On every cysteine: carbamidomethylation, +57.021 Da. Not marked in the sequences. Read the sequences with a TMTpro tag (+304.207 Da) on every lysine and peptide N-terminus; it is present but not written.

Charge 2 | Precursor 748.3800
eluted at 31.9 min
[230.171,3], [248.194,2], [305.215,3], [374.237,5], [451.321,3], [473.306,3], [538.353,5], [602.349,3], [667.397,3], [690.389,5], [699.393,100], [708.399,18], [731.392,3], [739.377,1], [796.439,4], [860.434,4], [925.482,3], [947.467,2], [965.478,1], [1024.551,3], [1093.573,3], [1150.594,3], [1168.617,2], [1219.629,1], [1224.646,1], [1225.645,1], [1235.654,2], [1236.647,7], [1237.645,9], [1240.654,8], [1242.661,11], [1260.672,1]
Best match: S(ph)VEEESK
Certainty: almost certain, 99%
Calculated mass: 1494.7464 Da
Bonds covered: 6 of 6
Species: Homo sapiens
Residues whose order the peaks leave open: none
Marked peaks: {"precursor-98^2": 699.393, "y2": 538.353, "y4": 796.439, "b5-98": 860.434, "y5": 925.482, "y3": 667.397, "y6": 1024.551, "b2-98": 473.306, "y1": 451.321, "b3-98": 602.349, "intact tag": 305.215, "b4-98": 731.392, "b6-98": 947.467, "precursor-18^2": 739.377}

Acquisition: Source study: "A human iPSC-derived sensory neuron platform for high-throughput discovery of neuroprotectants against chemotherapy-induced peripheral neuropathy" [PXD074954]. Organism(s): Homo sapiens. Recorded for this sample: run type: fraction series; extract: Fe-NTA phosphopeptide enrichment; fraction: 7. Proteins were subjected to digestion with trypsin. Spectra were acquired by HCD fragmentation; the instrument was Orbitrap Ascend.